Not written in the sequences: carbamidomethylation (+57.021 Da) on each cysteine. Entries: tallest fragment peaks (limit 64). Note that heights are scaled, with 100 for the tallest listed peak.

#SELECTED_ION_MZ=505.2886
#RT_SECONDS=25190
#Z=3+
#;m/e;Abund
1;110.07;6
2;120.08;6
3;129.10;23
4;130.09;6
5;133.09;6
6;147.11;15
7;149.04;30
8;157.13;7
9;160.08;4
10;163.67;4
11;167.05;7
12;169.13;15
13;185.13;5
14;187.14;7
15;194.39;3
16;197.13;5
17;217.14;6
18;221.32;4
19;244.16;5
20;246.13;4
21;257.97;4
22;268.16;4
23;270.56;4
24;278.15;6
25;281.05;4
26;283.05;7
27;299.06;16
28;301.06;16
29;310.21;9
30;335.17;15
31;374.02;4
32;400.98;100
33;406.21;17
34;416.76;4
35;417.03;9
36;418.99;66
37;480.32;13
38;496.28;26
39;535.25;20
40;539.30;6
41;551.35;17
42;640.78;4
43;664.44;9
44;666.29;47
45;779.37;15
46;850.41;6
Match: APVLVALALMEAGMK 99%
Modifications: none | Molecular formula: C68H120N16O18S2 | Matched intensity: 36% | Bonds covered: 11 of 14 | From protein: Protein tyrosine phosphatase type IVA 3 (TRIADDRAFT_27879, B3S204) | Protein positions: 111-125 | Observed mass: 1512.844 Da | Residues whose order the peaks leave open: A1-V3, L4-V5
Peak assignments: 666.29 y6+, 129.10 y1-H2O+, 535.25 y5+, 406.21 y4+, 551.35 b6+, 779.37 y7+, 147.11 y1+, 335.17 y3+, 480.32 b5+, 310.21 int PVL, 664.44 b7+, 278.15 y2+, 850.41 y8+, 130.09 y1-NH3+, 268.16 b3+

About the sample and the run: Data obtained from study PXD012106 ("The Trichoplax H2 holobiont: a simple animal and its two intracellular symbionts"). This sample is of Trichoplax sp. H2 origin. Sample conditions: material: whole animals. Digestion was done with trypsin. Instrument = Q Exactive; fragmentation = HCD.